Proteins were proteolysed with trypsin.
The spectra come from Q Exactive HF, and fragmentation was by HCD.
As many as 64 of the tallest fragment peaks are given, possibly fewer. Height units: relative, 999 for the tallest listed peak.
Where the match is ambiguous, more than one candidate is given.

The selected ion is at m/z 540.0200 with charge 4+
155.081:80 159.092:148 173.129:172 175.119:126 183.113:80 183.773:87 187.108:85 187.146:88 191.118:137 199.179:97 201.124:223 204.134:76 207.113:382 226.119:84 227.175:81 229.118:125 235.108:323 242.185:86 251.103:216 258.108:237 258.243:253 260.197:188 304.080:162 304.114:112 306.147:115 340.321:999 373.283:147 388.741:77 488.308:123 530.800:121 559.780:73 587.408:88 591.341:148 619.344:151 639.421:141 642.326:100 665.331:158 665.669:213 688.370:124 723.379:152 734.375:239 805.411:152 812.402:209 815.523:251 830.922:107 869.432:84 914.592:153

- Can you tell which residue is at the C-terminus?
  K = lysine.

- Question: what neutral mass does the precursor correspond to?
  A neutral mass of 2156.051 Da follows from (m/z − 1.00728) × 4.

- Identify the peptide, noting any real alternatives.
  YAADIKDKFGENADMDLLK (high)

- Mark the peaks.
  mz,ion
207.113,a2
235.108,b2
734.375,y6
258.108,AAD internal
665.669,y18(3+) M+1
812.402,y14(2+)
260.197,y2
665.331,y18(3+)
805.411,y7
619.344,y5
373.283,y3
488.308,y4
306.147,b3
187.146,y3(2+)
242.185,y2-H2O

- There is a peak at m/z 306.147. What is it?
  m/z 306.147 is assigned as b3, that is, the first 3 residues (YAA), charge 1+.

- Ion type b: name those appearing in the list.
  b2 and b3.